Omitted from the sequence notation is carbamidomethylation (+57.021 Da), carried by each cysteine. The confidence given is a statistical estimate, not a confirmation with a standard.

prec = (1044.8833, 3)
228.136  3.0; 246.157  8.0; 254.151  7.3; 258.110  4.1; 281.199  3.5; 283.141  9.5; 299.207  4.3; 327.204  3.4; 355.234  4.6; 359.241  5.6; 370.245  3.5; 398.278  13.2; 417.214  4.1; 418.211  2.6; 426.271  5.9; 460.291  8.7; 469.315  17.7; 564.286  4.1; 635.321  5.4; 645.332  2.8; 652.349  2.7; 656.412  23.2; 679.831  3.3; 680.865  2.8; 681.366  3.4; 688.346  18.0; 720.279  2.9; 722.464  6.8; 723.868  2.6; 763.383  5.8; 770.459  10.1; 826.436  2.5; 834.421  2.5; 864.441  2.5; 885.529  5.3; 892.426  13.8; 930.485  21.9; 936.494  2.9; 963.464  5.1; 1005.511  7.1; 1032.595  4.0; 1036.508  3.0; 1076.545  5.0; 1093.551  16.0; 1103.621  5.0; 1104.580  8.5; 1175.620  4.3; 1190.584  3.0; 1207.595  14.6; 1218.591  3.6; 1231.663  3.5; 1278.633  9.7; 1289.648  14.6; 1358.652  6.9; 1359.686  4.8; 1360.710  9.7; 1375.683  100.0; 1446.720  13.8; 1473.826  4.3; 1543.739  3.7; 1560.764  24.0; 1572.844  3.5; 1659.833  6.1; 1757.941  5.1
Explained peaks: y2 (246.157), int PGV (254.151), int QE (258.110), b3-H2O (281.199), int NAP (283.141), b3 (299.207), int LVN (327.204), y3 (359.241), b4 (398.278), int PGVY (417.214), y4 (460.291), b5 (469.315), int PGVYF (564.286), int PGVYFA (635.321), y6 (656.412), y12-NH3²⁺ (679.831), b13²⁺ (680.865), b13²⁺ M+1 (681.366), y12²⁺ (688.346), int PANYCN (720.279), b8 (722.464), y13²⁺ (723.868), y7 (770.459), b9 (885.529), y8 (930.485), b10 (1032.595), y9 (1093.551), b11 (1103.621), y10-NH3 (1190.584), y10 (1207.595), y11 (1278.633), y12-NH3 (1358.652), y25-NH3²⁺ (1359.686), y12 (1375.683), y13 (1446.720), b14 (1473.826), y14-NH3 (1543.739), y14 (1560.764), y15 (1659.833), b17 (1757.941)
Suggested sequence: AKVVAPGVYFAQELVNAPANYCNPVTLAR, 0.99
Modifications: only the fixed ones
Formula: C142H222N38O40S
Theoretical neutral mass: 3131.6226 Da
Precursor error: +1.7 ppm
Share of listed intensity explained: 77%
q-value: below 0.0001
Neutral mass: 3131.628 Da

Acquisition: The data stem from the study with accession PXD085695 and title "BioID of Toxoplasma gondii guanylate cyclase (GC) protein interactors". Species: Toxoplasma gondii RH. Recorded for this sample: strain: RH; material: tachyzoites (purified from human foreskin fibroblasts); treatment: biotin 160 µM; time: 18 h; medium: D10 medium on human foreskin fibroblasts; extract: streptavidin pull-down of biotinylated proteins, on-bead trypsin digest. Protein digestion was performed with trypsin. Run on Q Exactive.